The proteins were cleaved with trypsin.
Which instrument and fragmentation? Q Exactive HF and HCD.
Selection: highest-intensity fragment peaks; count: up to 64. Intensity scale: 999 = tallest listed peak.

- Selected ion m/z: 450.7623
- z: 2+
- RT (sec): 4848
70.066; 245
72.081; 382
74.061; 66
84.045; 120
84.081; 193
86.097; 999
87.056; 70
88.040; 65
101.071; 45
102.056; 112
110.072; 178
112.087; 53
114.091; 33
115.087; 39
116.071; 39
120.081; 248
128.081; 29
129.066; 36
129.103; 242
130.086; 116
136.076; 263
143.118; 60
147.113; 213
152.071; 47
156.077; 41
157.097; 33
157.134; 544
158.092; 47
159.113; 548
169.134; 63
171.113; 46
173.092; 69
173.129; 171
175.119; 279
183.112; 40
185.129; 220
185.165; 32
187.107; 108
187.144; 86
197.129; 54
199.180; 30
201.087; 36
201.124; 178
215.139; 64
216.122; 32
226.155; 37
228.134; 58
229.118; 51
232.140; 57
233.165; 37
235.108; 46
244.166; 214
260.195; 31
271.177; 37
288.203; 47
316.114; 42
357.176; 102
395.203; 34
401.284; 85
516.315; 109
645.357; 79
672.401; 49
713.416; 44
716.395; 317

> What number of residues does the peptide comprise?
It has 8 residues.

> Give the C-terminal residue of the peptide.
R = arginine.

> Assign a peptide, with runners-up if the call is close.
ALAEDIIR (very strong)

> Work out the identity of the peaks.
E-18 immonium 84.045; L/I immonium 86.097; D immonium 88.040; E immonium 102.056; R-17 immonium 112.087; a2 157.134; y1-17 158.092; y1 175.119; b2 185.129; y2-17 271.177; y2 288.203; int AED 316.114; y3 401.284; y4 516.315; y5 645.357; y6 716.395